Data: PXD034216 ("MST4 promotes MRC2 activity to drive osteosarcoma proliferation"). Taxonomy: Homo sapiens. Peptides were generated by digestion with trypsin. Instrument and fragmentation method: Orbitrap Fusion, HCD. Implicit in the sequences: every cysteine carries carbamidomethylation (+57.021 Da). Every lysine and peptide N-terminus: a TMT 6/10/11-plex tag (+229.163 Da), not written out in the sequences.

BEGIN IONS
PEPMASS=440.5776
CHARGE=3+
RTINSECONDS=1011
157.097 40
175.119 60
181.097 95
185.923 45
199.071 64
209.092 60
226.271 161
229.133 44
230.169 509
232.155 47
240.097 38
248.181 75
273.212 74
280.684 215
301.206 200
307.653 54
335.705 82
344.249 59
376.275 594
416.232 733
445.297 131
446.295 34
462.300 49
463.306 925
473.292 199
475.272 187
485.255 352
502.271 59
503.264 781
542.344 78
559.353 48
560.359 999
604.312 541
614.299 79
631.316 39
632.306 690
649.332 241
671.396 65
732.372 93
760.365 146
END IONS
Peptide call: ADSEQPSK, probability 99%
Elemental formula: C50[13C]8H96N12[15N]2O20
Mass error: -1.9 ppm
Matched intensity: 84%
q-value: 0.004
Protein: Deoxynucleoside triphosphate triphosphohydrolase SAMHD1 (SAMHD1, Q9Y3Z3)
Organism: Homo sapiens
Observed mass: 1318.711 Da
Residues whose order the peaks leave open: none
Assignments:
230.169 intact tag
232.155 y2++
273.212 a1
280.684 y3++
301.206 b1
335.705 y4-H2O++
376.275 y1
416.232 b2
445.297 y2-H2O
463.306 y2
475.272 a3
485.255 b3-H2O
503.264 b3
542.344 y3-H2O
560.359 y3
604.312 a4
614.299 b4-H2O
632.306 b4
671.396 y4-NH3
732.372 a5
760.365 b5